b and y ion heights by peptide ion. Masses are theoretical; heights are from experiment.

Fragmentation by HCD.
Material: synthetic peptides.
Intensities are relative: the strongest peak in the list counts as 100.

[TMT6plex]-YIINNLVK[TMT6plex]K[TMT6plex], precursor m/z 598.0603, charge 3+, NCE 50
376.28	29	y1+
393.23	100	b1+
416.80	1	y3++
506.32	55	b2+
587.39	1	y6++
619.40	21	b3+
733.44	18	b4+
832.60	3	y3+
847.49	17	b5+
945.69	1	y4+
960.57	4	b6+

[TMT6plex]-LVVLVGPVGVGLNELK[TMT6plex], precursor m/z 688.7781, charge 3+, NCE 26
343.25	2	b1+
366.73	8	y4++
376.28	75	y1+
423.27	5	y5++
442.32	4	b2+
451.78	7	y6++
489.36	83	y2+
501.31	12	y7++
529.82	26	y8++
541.39	13	b3+
618.40	39	y3+
627.88	25	y10++
654.48	38	b4+
656.40	20	y11++
705.93	3	y12++
732.45	100	y4+
753.54	96	b5+
810.57	94	b6+
845.53	22	y5+
902.55	97	y6+
1001.62	13	y7+
1006.69	44	b8+
1058.64	31	y8+
1063.71	36	b9+
1157.71	3	y9+
1162.78	23	b10+
1219.80	16	b11+
1254.76	2	y10+
1332.88	6	b12+

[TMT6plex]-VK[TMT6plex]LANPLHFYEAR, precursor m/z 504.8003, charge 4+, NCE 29
175.12	2	y1+
246.16	11	y2+
343.75	1	b2++
375.20	2	y3+
400.29	3	b3++
411.70	24	y6++
435.81	8	b4++
444.62	19	b8+++
492.83	100	b5++
493.65	8	b9+++
516.77	2	y8++
538.26	11	y4+
541.36	9	b6++
548.00	2	b10+++
591.02	10	b11+++
597.90	41	b7++
614.69	1	b12+++
666.43	1	b8++
685.33	17	y5+
822.39	14	y6+

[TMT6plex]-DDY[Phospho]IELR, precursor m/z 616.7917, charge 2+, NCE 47
175.12	100	y1+
288.20	71	y2+
345.20	22	b1+
417.25	6	y3+
460.22	91	b2+
530.33	3	y4+
703.25	30	b3+
773.36	5	y5+
816.34	5	b4+
888.39	3	y6+
945.38	3	b5+

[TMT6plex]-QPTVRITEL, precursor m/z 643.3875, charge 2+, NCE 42
132.10	4	y1+
358.23	100	b1+
406.25	25	b5++
455.28	7	b2+
513.32	4	b7++
556.33	30	b3+
577.84	9	b8++
631.38	5	y5+
655.40	21	b4+
730.45	6	y6+
831.49	4	y7+
928.55	54	y8+

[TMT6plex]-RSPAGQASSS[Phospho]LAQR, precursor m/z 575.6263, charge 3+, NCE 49
175.12	100	y1+
193.64	26	b1++
237.16	7	b2++
303.18	14	y2+
321.20	6	b4++
349.71	18	b5++
374.21	27	y3+
386.27	14	b1+
413.74	44	b6++
449.26	20	b7++
487.30	11	y4+
492.77	23	b8++
698.41	19	b5+
826.47	12	b6+
984.54	4	b8+

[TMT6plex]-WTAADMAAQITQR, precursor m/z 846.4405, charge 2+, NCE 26
175.12	33	y1+
416.25	100	b1+
517.30	33	b2+
774.40	100	b5+
918.48	67	y8+

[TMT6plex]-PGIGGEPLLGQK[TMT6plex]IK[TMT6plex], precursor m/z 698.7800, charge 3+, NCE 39
376.28	69	y1+
384.24	41	b2+
423.81	11	y3++
487.84	13	y4++
489.36	35	y2+
497.33	44	b3+
516.35	37	y5++
554.35	18	b4+
572.89	24	y6++
611.37	18	b5+
677.96	71	y8++
740.41	100	b6+
770.99	9	y10++
799.51	31	y11++
803.49	24	b12++
837.47	6	b7+
846.62	13	y3+
856.05	6	y12++
860.03	10	b13++
884.56	7	y13++
950.55	24	b8+
974.68	4	y4+
1031.70	30	y5+
1063.63	8	b9+
1120.66	5	b10+
1144.78	9	y6+
1354.92	12	y8+

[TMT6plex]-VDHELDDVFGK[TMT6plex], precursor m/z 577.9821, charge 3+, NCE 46
291.17	48	b3++
329.24	8	b1+
355.69	37	b4++
376.28	11	y1+
412.23	5	b5++
433.30	41	y2+
444.27	100	b2+
469.74	10	b6++
527.26	7	b7++
580.37	32	y3+
581.32	39	b3+
679.43	4	y4+
710.37	11	b4+
794.46	2	y5+
909.49	2	y6+
938.48	2	b6+
1053.51	2	b7+